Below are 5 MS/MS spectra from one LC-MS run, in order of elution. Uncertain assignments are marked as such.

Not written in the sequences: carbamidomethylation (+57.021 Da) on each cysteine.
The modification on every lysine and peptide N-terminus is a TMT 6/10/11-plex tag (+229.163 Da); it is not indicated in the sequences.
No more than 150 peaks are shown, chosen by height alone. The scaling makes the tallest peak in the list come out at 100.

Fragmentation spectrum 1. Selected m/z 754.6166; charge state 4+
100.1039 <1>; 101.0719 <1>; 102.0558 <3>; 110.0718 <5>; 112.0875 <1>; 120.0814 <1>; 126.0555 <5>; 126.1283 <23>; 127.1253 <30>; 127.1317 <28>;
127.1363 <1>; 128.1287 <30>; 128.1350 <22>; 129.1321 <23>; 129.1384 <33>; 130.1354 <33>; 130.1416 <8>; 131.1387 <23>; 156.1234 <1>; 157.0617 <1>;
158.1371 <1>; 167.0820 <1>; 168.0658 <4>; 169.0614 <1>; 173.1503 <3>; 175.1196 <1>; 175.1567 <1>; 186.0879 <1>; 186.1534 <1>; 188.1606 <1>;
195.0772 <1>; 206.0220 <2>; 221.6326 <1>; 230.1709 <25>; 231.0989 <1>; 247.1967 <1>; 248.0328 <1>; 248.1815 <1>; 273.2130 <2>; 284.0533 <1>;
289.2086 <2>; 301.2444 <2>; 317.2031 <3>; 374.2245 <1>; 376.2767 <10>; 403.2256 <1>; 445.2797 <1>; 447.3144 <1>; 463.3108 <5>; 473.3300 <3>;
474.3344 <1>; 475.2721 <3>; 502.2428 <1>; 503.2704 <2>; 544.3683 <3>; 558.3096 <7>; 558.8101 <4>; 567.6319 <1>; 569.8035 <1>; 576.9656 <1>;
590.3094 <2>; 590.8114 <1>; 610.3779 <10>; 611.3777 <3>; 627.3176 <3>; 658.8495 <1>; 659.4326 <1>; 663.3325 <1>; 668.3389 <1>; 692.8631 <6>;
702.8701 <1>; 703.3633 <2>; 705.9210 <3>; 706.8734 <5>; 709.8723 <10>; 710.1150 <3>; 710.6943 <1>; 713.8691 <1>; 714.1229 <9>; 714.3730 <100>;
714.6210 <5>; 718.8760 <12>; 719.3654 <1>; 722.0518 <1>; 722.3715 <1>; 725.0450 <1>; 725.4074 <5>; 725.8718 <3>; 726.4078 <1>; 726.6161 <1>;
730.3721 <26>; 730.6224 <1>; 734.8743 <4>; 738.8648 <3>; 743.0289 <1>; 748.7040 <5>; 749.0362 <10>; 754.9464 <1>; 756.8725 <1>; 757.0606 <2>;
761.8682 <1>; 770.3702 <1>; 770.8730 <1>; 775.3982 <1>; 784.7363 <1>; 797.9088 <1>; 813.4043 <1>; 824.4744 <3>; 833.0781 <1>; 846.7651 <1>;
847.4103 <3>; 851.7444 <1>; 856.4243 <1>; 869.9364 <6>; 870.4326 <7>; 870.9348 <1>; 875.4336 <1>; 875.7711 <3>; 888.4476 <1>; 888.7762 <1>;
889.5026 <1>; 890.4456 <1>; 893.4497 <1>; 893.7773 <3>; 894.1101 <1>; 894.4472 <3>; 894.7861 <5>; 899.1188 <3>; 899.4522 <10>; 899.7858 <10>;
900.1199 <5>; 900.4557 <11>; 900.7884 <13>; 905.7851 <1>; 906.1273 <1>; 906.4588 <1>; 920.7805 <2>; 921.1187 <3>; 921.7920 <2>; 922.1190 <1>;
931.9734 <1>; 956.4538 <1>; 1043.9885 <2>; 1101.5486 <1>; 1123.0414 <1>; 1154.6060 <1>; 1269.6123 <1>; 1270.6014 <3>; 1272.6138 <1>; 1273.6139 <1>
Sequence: SGEM[Oxidation]KGN[Deamidated]GSGGS[Phospho]RENSTVDFSK, 80%
Peak identities: 376.2767 y1, 463.3108 y2, 610.3779 y3, 725.4074 y4, 824.4744 y5, 317.2031 b1, 374.2245 b2, 503.2704 b3, 590.3094 b7²⁺, 719.3654 b11²⁺, 797.9088 y13-H3PO4²⁺, 869.9364 y15-H3PO4²⁺, 289.2086 a1, 475.2721 a3, 102.0558 immonium E, 112.0875 immonium R-NH3, 120.0814 immonium F, 230.1709 whole tag, 126.1283 tag reporter, 127.1253 tag reporter, 127.1317 tag reporter, 127.1363 tag reporter, 128.1287 tag reporter, 128.1350 tag reporter, 129.1321 tag reporter, 129.1384 tag reporter, 130.1354 tag reporter, 130.1416 tag reporter, 131.1387 tag reporter, 590.8114 b7²⁺ isotope, 611.3777 y3 isotope, 726.4078 y4 isotope, 870.4326 y15-H3PO4²⁺ isotope, 870.9348 y15-H3PO4²⁺ 2nd isotope

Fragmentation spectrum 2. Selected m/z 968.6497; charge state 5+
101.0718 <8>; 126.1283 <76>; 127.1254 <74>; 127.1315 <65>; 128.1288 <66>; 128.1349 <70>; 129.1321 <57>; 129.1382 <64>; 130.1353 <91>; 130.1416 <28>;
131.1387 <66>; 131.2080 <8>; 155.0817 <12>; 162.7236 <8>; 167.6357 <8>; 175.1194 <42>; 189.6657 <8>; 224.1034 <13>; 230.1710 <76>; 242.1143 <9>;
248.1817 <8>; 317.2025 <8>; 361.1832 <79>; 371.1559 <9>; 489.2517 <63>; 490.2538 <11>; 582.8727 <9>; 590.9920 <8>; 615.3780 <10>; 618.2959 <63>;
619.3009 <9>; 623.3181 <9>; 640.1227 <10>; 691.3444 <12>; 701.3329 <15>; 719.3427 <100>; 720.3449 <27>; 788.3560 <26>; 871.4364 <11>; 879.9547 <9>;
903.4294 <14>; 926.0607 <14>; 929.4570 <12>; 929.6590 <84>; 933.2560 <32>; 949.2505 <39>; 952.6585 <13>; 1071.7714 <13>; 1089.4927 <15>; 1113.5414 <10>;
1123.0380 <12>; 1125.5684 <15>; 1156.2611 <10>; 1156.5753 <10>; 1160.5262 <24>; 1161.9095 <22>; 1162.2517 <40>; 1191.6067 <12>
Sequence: SGDETPGSEAPGDKAVEEQGDDQDS[Phospho]EKS[Phospho]KPAGSDGER via the M+1 peak, 75%
Peak identities: 175.1194 y1, 361.1832 y3, 788.3560 y8, 317.2025 b1, 489.2517 b3, 618.2959 b4, 719.3427 b5, 1089.4927 b9, 1160.5262 b10, 701.3329 b5-H2O, 691.3444 a5, 155.0817 int PG, 224.1034 int PGS-H2O, 242.1143 int PGS, 371.1559 int PGSE, 101.0718 immonium Q, 230.1710 whole tag, 126.1283 tag reporter, 127.1254 tag reporter, 127.1315 tag reporter, 128.1288 tag reporter, 128.1349 tag reporter, 129.1321 tag reporter, 129.1382 tag reporter, 130.1353 tag reporter, 130.1416 tag reporter, 131.1387 tag reporter, 490.2538 b3 isotope, 619.3009 b4 isotope, 720.3449 b5 isotope

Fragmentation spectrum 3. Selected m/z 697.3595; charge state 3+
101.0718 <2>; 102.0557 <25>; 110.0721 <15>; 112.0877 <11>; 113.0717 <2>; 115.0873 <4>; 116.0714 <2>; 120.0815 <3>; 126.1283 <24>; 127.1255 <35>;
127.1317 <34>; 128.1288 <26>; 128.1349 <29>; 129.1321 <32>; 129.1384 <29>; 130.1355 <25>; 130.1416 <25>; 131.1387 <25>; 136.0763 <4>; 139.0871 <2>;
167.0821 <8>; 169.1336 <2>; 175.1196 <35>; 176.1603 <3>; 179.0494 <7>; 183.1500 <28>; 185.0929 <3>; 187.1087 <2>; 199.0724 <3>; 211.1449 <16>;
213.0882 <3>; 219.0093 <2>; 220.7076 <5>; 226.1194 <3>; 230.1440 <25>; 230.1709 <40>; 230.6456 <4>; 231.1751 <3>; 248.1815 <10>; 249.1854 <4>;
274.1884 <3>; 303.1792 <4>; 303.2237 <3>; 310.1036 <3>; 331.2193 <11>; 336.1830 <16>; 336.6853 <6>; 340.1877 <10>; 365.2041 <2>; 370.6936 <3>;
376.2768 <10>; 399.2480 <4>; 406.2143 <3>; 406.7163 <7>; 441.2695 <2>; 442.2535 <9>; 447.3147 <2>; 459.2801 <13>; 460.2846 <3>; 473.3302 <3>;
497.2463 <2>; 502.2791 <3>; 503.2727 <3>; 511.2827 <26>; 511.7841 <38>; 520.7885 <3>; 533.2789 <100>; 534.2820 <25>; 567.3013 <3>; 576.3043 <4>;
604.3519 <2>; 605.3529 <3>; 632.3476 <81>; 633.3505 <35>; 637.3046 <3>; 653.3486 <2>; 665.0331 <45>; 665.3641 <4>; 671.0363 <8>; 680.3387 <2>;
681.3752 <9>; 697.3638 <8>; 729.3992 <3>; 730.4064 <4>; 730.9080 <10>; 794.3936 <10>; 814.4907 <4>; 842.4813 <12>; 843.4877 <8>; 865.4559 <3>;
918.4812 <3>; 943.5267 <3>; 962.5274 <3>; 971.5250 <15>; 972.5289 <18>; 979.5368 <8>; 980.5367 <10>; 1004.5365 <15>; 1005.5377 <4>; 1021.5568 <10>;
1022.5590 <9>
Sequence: TSDVPLEPLAS[Phospho]PN[Deamidated]QRR, 90%
Mods: phosphorylation on S11 and deamidation on N13
Chemical formula: C83[13C]4H146N24[15N]O32P
Intensity explained: 74%
Bond coverage: 9 of 15
Peak identities: 175.1196 y1, 459.2801 y3, 230.1440 y3²⁺, 336.1830 y5²⁺, 331.2193 b1, 533.2789 b3, 632.3476 b4, 729.3992 b5, 842.4813 b6, 971.5250 b7, 441.2695 y3-H2O, 442.2535 y3-NH3, 370.6936 y6-H3PO4²⁺, 406.2143 y7-H3PO4²⁺, 1021.5568 y9-H3PO4, 511.2827 y9-H3PO4²⁺, 730.4064 y13-H3PO4²⁺, 303.2237 a1, 604.3519 a4, 814.4907 a6, 943.5267 a7, 183.1500 int PL-CO, 185.0929 int PN[Deamidated]-CO, 211.1449 int PL, 213.0882 int PN[Deamidated], 340.1877 int PLE, 497.2463 int PN[Deamidated]QR, 101.0718 immonium Q, 102.0557 immonium E, 112.0877 immonium R-NH3, 230.1709 whole tag, 126.1283 tag reporter, 127.1255 tag reporter, 127.1317 tag reporter, 128.1288 tag reporter, 128.1349 tag reporter, 129.1321 tag reporter, 129.1384 tag reporter, 130.1355 tag reporter, 130.1416 tag reporter, 131.1387 tag reporter, 230.6456 y3²⁺ isotope, 231.1751 whole tag isotope, 336.6853 y5²⁺ isotope, 460.2846 y3 isotope, 534.2820 b3 isotope, 633.3505 b4 isotope, 843.4877 b6 isotope, 972.5289 b7 isotope, 1022.5590 y9-H3PO4 isotope

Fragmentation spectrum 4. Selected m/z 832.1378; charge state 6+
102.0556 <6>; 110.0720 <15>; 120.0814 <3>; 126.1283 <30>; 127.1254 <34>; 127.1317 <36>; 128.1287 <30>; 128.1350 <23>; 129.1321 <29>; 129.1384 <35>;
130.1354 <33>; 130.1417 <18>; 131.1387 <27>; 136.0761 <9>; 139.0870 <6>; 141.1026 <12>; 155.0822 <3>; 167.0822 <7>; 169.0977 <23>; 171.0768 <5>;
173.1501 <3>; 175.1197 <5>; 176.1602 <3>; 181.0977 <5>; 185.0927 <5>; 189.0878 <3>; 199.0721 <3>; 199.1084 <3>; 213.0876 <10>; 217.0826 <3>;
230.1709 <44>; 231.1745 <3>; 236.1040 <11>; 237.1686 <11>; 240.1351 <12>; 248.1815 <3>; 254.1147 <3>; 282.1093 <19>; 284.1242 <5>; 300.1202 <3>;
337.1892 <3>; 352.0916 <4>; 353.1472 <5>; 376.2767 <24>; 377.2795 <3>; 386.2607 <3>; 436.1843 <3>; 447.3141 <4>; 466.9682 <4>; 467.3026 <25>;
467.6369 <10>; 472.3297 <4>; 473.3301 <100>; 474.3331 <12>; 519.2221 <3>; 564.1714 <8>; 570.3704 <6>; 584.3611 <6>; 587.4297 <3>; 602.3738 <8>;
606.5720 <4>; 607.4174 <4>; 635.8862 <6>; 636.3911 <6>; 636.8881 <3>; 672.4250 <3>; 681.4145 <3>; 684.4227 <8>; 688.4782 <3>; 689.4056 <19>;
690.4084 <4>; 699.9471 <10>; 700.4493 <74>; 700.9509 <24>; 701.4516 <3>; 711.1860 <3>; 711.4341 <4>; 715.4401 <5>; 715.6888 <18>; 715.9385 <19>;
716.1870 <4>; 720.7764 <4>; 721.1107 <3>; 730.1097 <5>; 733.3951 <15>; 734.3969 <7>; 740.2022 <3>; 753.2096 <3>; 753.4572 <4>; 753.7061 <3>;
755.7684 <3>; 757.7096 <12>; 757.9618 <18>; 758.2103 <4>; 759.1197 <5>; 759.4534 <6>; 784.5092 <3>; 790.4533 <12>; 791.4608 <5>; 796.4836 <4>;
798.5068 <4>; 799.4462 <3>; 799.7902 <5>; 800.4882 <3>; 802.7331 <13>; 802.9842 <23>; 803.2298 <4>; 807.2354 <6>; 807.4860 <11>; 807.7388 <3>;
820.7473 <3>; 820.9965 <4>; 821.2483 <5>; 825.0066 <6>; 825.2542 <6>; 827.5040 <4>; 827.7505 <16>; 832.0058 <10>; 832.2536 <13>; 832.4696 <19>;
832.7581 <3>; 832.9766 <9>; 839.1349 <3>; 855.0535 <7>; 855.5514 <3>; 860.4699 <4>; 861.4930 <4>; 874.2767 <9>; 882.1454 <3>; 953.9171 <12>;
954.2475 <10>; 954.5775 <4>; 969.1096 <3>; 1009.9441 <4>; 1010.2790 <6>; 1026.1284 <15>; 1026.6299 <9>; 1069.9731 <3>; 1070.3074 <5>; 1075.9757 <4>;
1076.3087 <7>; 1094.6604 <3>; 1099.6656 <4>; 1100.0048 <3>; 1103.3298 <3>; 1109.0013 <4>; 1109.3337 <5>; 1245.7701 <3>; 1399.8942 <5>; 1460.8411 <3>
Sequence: KTPAKADPVLLN[Deamidated]NHS[Phospho]NLKPAPTVPAAPSSPDATSEPK, 45% or KTPAKADPVLLNNHSNLKPAPTVPAAPSS[Phospho]PDATSEPK via the M+1 peak, 20% or KTPAKADPVLLNN[Deamidated]HS[Phospho]NLKPAPTVPAAPSSPDATSEPK, 15% or KTPAKADPVLLNNHSNLKPAPTVPAAPS[Phospho]SPDATSEPK via the M+1 peak, 5%
Peak identities (top candidate): 376.2767 y1, 473.3301 y2, 237.1686 y2²⁺, 602.3738 y3, 689.4056 y4, 790.4533 y5, 861.4930 y6, 734.3969 y36⁶⁺, 587.4297 b1, 688.4782 b2, 607.4174 b5²⁺, 1399.8942 b7, 700.4493 b7²⁺, 467.3026 b7³⁺, 798.5068 b9²⁺, 855.0535 b10²⁺, 570.3704 b10³⁺, 969.1096 b12²⁺, 1026.1284 b13²⁺, 684.4227 b13³⁺, 1094.6604 b14²⁺, 730.1097 b14³⁺, 584.3611 y3-H2O, 240.1351 int PAA, 282.1093 int SPD-H2O, 284.1242 int ADP, 300.1202 int SPD, 337.1892 int PAAP, 102.0556 immonium E, 110.0720 immonium H, 230.1709 whole tag, 126.1283 tag reporter, 127.1254 tag reporter, 127.1317 tag reporter, 128.1287 tag reporter, 128.1350 tag reporter, 129.1321 tag reporter, 129.1384 tag reporter, 130.1354 tag reporter, 130.1417 tag reporter, 131.1387 tag reporter, 231.1745 whole tag isotope, 377.2795 y1 isotope, 467.6369 b7³⁺ isotope, 474.3331 y2 isotope, 690.4084 y4 isotope, 700.9509 b7²⁺ isotope, 701.4516 b7²⁺ 2nd isotope, 791.4608 y5 isotope, 855.5514 b10²⁺ isotope, 1026.6299 b13²⁺ isotope

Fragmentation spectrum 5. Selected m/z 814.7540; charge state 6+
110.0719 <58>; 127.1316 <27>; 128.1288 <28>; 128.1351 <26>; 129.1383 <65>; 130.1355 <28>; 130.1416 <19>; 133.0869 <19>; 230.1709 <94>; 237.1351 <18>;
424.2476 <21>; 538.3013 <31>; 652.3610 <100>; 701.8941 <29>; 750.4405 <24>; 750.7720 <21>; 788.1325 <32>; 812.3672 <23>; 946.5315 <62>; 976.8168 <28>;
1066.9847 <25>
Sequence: GS[Phospho]YM[Oxidation]EVEDNRSQVETEDLILKPGVVHVIDIDRGEEK via the M+1 peak, 30% or GSY[Phospho]M[Oxidation]EVEDNRSQVETEDLILKPGVVHVIDIDRGEEK via the M+1 peak, 15% or GS[Phospho]YM[Oxidation]EVEDN[Deamidated]RSQVETEDLILKPGVVHVIDIDRGEEK, 5%
Peak identities (top candidate): 424.2476 y5²⁺, 538.3013 y7²⁺, 652.3610 y9²⁺, 701.8941 y10²⁺, 946.5315 y15²⁺, 750.4405 y16³⁺, 788.1325 y17³⁺, 812.3672 b12-H3PO4²⁺, 237.1351 int VH, 110.0719 immonium H, 230.1709 whole tag, 127.1316 tag reporter, 128.1288 tag reporter, 128.1351 tag reporter, 129.1383 tag reporter, 130.1355 tag reporter, 130.1416 tag reporter, 750.7720 y16³⁺ isotope

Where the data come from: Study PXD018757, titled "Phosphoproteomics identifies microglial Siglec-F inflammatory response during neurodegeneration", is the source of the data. Organism of origin: Mus musculus. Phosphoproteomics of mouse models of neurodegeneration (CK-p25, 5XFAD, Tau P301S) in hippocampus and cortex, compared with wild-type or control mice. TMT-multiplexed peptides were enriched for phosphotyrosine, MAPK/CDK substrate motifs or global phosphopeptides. Sample conditions: method: TMT labelled, phosphopeptide enrichment, LC-MS/MS. The peptides result from digestion with trypsin. The fragmentation method was HCD.